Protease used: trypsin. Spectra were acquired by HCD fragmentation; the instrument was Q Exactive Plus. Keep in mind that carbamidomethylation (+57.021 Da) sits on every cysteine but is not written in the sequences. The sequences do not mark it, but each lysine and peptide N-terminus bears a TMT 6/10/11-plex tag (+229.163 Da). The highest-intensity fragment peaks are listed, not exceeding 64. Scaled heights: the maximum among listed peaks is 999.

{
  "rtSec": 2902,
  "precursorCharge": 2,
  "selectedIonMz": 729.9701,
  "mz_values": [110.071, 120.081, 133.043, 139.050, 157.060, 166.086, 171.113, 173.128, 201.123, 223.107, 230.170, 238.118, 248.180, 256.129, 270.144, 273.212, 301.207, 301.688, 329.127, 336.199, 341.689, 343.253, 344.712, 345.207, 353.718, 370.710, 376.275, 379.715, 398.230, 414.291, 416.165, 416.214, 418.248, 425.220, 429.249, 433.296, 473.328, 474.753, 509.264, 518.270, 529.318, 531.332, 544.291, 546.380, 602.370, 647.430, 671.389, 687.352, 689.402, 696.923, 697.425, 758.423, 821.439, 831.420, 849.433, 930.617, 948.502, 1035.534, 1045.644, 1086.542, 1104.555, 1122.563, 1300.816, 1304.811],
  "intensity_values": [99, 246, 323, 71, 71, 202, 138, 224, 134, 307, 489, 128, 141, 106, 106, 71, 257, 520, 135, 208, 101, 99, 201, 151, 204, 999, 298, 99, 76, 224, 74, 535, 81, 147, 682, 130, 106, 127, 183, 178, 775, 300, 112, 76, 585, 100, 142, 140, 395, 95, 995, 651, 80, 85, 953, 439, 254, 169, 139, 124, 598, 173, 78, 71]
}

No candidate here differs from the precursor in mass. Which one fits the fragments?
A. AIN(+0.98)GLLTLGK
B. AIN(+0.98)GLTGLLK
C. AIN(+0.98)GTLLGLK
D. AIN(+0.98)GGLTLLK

A, that is, AIN(+0.98)GLLTLGK.

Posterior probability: 0.99
Identified fragments: 230.170 cleaved tag | 273.212 a1 | 301.207 b1 | 376.275 y1 | 414.291 b2 | 433.296 y2 | 529.318 b3 | 546.380 y3 | 647.430 y4 | 930.617 y7 | 1045.644 y8